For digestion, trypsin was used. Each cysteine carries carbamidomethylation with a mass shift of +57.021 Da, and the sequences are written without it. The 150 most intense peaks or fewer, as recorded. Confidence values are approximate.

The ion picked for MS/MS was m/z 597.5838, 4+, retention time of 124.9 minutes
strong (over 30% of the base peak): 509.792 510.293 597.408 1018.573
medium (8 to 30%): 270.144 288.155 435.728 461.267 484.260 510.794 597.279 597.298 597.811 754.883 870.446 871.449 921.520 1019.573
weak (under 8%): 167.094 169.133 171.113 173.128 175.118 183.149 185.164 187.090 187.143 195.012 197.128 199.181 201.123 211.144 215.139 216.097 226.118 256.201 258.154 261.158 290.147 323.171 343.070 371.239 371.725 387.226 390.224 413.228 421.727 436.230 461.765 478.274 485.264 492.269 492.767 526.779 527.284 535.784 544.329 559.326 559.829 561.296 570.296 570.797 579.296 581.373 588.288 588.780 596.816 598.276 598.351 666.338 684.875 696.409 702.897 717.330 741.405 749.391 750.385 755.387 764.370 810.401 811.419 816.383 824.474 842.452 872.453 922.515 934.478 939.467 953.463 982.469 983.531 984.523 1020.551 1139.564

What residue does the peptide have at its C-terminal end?
R (arginine).

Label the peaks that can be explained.
173.128 is int LS-CO; 175.118 is y1; 183.149 is int PL-CO; 187.143 is a2; 197.128 is b2-H2O; 201.123 is int LS; 211.144 is int PL; 215.139 is b2; 226.118 is int PQ; 258.154 is int TR; 270.144 is int LSS-H2O; 288.155 is int LSS; 323.171 is int PPQ; 371.239 is b3; 413.228 is y3; 435.728 is b7 2+; 436.230 is b7 2+ M+1; 461.267 is y8 2+; 461.765 is y8 2+ M+1; 484.260 is y4; 485.264 is y4 M+1; 492.269 is b8 2+; 492.767 is b8 2+ M+1; 509.792 is y9 2+; 510.293 is y9 2+ M+1; 510.794 is y9 2+ M+2; 526.779 is b9-H2O 2+; 527.284 is b9-H2O 2+ M+1; 535.784 is b9 2+; 559.326 is y10 2+; 559.829 is y10 2+ M+1; 570.296 is b10-H2O 2+; 570.797 is b10-H2O 2+ M+1; 579.296 is b10 2+; 581.373 is b5; 696.409 is y6; 702.897 is y13 2+; 741.405 is b6; 824.474 is y7; 842.452 is a7; 870.446 is b7; 871.449 is b7 M+1; 872.453 is b7 M+2; 921.520 is y8; 983.531 is b8; 1018.573 is y9; 1019.573 is y9 M+1

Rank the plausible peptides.
LTRPLCELSSLVPPQVLATHR
P(correct): 0.99

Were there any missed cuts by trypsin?
No, none.

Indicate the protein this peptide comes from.
Transducin/WD40 repeat-like superfamily protein (TWD40-2, F4KIH8), residues 348 to 368; number of other genes with the same peptide: 6.